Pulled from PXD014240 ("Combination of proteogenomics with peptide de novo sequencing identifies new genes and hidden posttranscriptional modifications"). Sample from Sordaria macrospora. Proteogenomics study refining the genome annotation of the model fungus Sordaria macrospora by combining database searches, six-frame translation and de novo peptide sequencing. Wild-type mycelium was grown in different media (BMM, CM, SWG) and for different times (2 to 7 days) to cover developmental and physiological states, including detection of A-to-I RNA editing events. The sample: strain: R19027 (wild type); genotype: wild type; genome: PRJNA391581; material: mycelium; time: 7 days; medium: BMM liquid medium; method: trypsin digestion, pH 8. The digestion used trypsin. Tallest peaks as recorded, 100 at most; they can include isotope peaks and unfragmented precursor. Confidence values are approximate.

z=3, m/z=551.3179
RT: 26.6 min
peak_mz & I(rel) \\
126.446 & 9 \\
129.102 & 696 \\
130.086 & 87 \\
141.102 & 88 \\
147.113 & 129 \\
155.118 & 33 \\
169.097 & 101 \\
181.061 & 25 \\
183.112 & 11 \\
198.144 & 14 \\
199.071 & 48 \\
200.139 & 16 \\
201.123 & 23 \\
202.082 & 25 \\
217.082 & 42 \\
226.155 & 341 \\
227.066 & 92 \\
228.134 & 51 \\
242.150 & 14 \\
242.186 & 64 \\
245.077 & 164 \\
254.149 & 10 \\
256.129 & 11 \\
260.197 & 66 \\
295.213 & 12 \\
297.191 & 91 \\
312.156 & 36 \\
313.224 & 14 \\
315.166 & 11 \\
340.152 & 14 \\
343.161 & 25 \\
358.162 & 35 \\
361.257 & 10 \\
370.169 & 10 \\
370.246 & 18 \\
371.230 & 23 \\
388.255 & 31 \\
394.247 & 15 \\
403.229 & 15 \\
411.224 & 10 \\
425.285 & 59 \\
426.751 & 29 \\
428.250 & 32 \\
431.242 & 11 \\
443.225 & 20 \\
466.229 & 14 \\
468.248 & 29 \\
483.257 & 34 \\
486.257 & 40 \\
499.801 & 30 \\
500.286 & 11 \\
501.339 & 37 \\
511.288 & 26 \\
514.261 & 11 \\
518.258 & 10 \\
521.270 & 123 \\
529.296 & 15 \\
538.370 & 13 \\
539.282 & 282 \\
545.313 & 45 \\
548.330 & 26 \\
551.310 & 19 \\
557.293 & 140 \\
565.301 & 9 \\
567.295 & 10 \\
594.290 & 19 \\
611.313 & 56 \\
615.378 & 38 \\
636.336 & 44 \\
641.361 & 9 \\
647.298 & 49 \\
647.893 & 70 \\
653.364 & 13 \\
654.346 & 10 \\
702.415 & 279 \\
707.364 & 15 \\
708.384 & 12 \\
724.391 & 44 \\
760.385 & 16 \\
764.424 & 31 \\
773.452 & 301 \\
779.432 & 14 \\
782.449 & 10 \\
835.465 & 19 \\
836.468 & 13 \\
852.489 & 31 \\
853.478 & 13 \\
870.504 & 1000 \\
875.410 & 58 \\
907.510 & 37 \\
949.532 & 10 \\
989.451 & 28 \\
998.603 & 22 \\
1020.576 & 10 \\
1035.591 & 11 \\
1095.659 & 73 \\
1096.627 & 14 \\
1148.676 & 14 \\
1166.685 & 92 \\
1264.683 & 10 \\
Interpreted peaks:
- 147.113: y1
- 260.197: y2
- 388.255: y3
- 501.339: y4
- 615.378: y5
- 702.415: y6
- 773.452: y7
- 870.504: y8
- 998.603: y9
- 499.801: y9^2
- 1095.659: y10
- 548.330: y10^2
- 1166.685: y11
- 647.893: y12^2
- 245.077: b2
- 358.162: b3
- 486.257: b4
- 557.293: b5
- 654.346: b6
- 782.449: b7
- 1264.683: b12
- 129.102: y1-H2O
- 130.086: y1-NH3
- 242.186: y2-H2O
- 370.246: y3-H2O
- 371.230: y3-NH3
- 852.489: y8-H2O
- 853.478: y8-NH3
- 426.751: y8-H2O^2
- 1148.676: y11-H2O
- 227.066: b2-H2O
- 340.152: b3-H2O
- 468.248: b4-H2O
- 539.282: b5-H2O
- 636.336: b6-H2O
- 764.424: b7-H2O
- 431.242: b8-H2O^2
- 567.295: b11-H2O^2
- 217.082: a2
- 529.296: a5
- 545.313: precursor-H2O^3
- 141.102: internal AP-CO
- 169.097: internal AP
- 200.139: internal KA
- 202.082: internal SN
- 226.155: internal PK
- 242.150: internal LQ
- 256.129: internal PAS
- 297.191: internal KAP
- 313.224: internal IKA
- 315.166: internal SNL
- 370.169: internal PASN
- 394.247: internal APKP
- 425.285: internal KAPK
- 428.250: internal DIKA
- 443.225: internal SNLQ
- 483.257: internal PASNL
- 611.313: internal PASNLQ
Possible identities: {"EDIKAPKPASNLQIK": "near certain"}
Modifications: none
Calculated monoisotopic mass: 1650.9305 Da
Precursor error: +0.8 ppm
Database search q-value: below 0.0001
Protein's organism: Sordaria macrospora
Apparently also in the isolation window: LNDIEDVER (2+), giving b2 228.134, b3 343.161, y3 403.229, y4 518.258, y5 647.298, y6 760.385, y7 875.410, y8 989.451